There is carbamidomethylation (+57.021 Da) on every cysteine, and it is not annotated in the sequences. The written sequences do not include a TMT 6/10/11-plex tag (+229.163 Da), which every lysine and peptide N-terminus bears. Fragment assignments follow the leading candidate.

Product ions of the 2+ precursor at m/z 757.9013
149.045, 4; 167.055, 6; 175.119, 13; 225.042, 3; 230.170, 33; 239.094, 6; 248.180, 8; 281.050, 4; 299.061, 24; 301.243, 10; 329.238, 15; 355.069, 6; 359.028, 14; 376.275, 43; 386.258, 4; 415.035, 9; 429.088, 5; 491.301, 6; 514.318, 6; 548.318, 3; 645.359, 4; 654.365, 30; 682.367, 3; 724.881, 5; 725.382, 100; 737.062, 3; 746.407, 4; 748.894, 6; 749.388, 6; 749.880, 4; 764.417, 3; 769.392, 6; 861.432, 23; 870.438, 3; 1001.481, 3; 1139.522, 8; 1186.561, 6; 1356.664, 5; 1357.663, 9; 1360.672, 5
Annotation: 376.275 = y1 +K, 491.301 = y2 +D, 654.365 = y3 +Y, 769.392 = y4 +N(+0.98), 870.438 = y5 +T, 1001.481 = y6 +M, 1186.561 = y8 +GQ, 329.238 = b1 +V, 386.258 = b2 +G, 514.318 = b3 +Q, 645.359 = b4 +M, 746.407 = b5 +T, 861.432 = b6 +N(+0.98), 1139.522 = b8 +YD, 301.243 = a1, 748.894 = precursor-H2O²⁺, 749.388 = precursor-NH3²⁺, 230.170 = intact tag
Candidate sequences:
  VGQMTN(+0.98)YDK: 99%
Modified residues: deamidation on N6 | Monoisotopic mass: 1513.7852 Da | Backbone bonds with an ion: 8 of 8 | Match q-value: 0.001 | Protein match: DNA-directed RNA polymerase subunit alpha (rpoA, A0A6P1ZEJ3) | Protein positions: 199-207 | Residues whose order the peaks leave open: none

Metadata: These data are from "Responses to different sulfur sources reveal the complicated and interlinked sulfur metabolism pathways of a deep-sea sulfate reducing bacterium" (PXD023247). The sample material stems from Oceanidesulfovibrio marinus. The peptides come from proteins digested with trypsin. Acquisition details: instrument Q Exactive Plus, fragmentation HCD.